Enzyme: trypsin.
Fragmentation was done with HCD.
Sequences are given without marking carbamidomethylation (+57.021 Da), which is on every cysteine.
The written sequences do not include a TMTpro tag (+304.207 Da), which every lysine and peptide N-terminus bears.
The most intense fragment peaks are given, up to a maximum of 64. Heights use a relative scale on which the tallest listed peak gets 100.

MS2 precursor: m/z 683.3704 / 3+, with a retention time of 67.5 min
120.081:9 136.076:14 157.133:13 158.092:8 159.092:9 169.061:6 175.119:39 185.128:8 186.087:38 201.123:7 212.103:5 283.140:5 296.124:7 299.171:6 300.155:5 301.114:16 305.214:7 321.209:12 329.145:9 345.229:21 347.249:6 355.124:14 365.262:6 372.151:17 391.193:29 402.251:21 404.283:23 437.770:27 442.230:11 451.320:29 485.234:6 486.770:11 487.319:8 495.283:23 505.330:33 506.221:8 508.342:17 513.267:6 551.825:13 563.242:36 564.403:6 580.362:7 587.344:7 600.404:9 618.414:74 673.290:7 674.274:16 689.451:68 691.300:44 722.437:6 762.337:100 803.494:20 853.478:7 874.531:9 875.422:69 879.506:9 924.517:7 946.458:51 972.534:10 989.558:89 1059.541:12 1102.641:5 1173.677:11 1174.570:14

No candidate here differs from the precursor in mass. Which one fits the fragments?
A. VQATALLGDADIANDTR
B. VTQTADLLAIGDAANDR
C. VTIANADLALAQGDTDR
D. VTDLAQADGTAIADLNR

Choose C, VTIANADLALAQGDTDR. The number of matched b and y ions is 5 for A, 3 for B, 19 for C and 4 for D.

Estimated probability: 99%
Fragment matches: internal-IA-CO = 157.133 | y1-NH3 = 158.092 | y1 = 175.119 | internal-IA = 185.128 | internal-AN = 186.087 | internal-IAN = 299.171 | internal-ADL = 300.155 | internal-NAD = 301.114 | whole tag = 305.214 | internal-ANAD = 372.151 | y3 = 391.193 | b1 = 404.283 | b2-H2O = 487.319 | b2 = 505.330 | y4 = 506.221 | y5 = 563.242 | b3-H2O = 600.404 | b3 = 618.414 | y6-H2O = 673.290 | y6-NH3 = 674.274 | b4 = 689.451 | y6 = 691.300 | y7 = 762.337 | b5 = 803.494 | b6 = 874.531 | y8 = 875.422 | y9 = 946.458 | b7-NH3 = 972.534 | b7 = 989.558 | y10 = 1059.541 | b8 = 1102.641 | b9 = 1173.677 | y11 = 1174.570